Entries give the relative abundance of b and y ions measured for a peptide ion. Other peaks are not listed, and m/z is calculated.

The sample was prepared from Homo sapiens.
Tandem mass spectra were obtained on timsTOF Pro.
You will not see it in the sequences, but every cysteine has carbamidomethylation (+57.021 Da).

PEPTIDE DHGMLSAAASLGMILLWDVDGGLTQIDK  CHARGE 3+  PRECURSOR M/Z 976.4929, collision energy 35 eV
• 1391.183 | 33 <b27(2+)>
• 1355.645 | 44 <b14>
• 1346.659 | 31 <y12>
• 1333.669 | 50 <b26(2+)>
• 1242.561 | 40 <b13>
• 1213.098 | 33 <b24(2+)>
• 1187.620 | 36 <y23(2+)>
• 1162.574 | 43 <b23(2+)>
• 1160.579 | 62 <y11>
• 1111.520 | 56 <b12>
• 1106.032 | 60 <b22(2+)>
• 1077.522 | 77 <b21(2+)>
• 1054.499 | 35 <b11>
• 1049.011 | 48 <b20(2+)>
• 1045.552 | 31 <y10>
• 991.497 | 51 <b19(2+)>
• 946.484 | 68 <y9>
• 941.963 | 81 <b18(2+)>
• 941.415 | 35 <b10>
• 908.979 | 67 <y16(2+)>
• 884.450 | 38 <b17(2+)>
• 854.383 | 100 <b9>
• 843.459 | 56 <y15(2+)>
• 831.457 | 50 <y8>
• 791.410 | 73 <b16(2+)>
• 786.917 | 55 <y14(2+)>
• 783.345 | 43 <b8>
• 774.436 | 45 <y7>
• 734.868 | 49 <b15(2+)>
• 730.375 | 65 <y13(2+)>
• 717.414 | 78 <y6>
• 712.308 | 45 <b7>
• 678.326 | 97 <b14(2+)>
• 673.833 | 47 <y12(2+)>
• 641.271 | 50 <b6>
• 621.784 | 93 <b13(2+)>
• 604.330 | 74 <y5>
• 556.264 | 93 <b12(2+)>
• 554.239 | 37 <b5>
• 503.282 | 30 <y4>
• 471.211 | 84 <b10(2+)>
• 427.695 | 99 <b9(2+)>
• 375.224 | 85 <y3>
• 262.140 | 87 <y2>

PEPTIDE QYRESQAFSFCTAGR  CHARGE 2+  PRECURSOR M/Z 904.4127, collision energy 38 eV
• 1244.569 | 31 <b10>
• 1097.501 | 40 <b9>
• 1016.462 | 21 <y9>
• 1010.469 | 36 <b8>
• 945.425 | 25 <y8>
• 863.401 | 39 <b7>
• 798.356 | 28 <y7>
• 792.363 | 13 <b6>
• 711.324 | 26 <y6>
• 564.256 | 100 <y5>

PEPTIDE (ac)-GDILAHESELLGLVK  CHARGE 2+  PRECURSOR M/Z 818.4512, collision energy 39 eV
• 1277.637 | 39 <b12>
• 1220.616 | 56 <b11>
• 1124.631 | 33 <y10>
• 1107.532 | 41 <b10>
• 994.448 | 21 <b9>
• 987.572 | 27 <y9>
• 858.529 | 33 <y8>
• 778.373 | 13 <b7>
• 649.330 | 46 <b6>
• 642.455 | 42 <y6>
• 512.271 | 38 <b5>
• 441.234 | 31 <b4>
• 416.287 | 35 <y4>
• 359.265 | 100 <y3>
• 328.150 | 55 <b3>
• 246.181 | 30 <y2>

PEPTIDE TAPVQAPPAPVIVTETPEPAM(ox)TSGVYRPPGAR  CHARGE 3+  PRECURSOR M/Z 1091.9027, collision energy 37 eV
• 1353.700 | 73 <y26(2+)>
• 851.422 | 52 <y16(2+)>
• 568.309 | 90 <b6>
• 497.272 | 100 <b5>
• 369.213 | 77 <b4>

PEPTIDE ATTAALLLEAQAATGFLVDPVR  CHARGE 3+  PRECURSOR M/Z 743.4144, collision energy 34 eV
• 1326.726 | 21 <b14>
• 1273.690 | 15 <y12>
• 1154.642 | 15 <b12>
• 1145.631 | 22 <y11>
• 1083.604 | 19 <b11>
• 1074.594 | 53 <y10>
• 1003.557 | 19 <y9>
• 955.546 | 13 <b10>
• 902.509 | 42 <y8>
• 884.509 | 13 <b9>
• 850.473 | 13 <y16(2+)>
• 845.488 | 13 <y7>
• 793.930 | 14 <y15(2+)>
• 755.466 | 22 <b8>
• 698.420 | 37 <y6>
• 642.382 | 51 <b7>
• 637.349 | 40 <y12(2+)>
• 585.336 | 72 <y5>
• 529.298 | 62 <b6>
• 486.267 | 23 <y4>
• 416.214 | 32 <b5>
• 371.240 | 100 <y3>
• 349.713 | 33 <y6(2+)>
• 345.177 | 39 <b4>
• 274.140 | 40 <b3>

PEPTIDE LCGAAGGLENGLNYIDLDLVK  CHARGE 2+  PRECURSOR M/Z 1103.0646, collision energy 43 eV
• 1092.594 | 82 <y9>
• 943.430 | 71 <b10>
• 829.387 | 100 <b9>
• 702.403 | 99 <y6>
• 700.345 | 78 <b8>
• 473.218 | 48 <b5>
• 331.143 | 91 <b3>
• 246.181 | 61 <y2>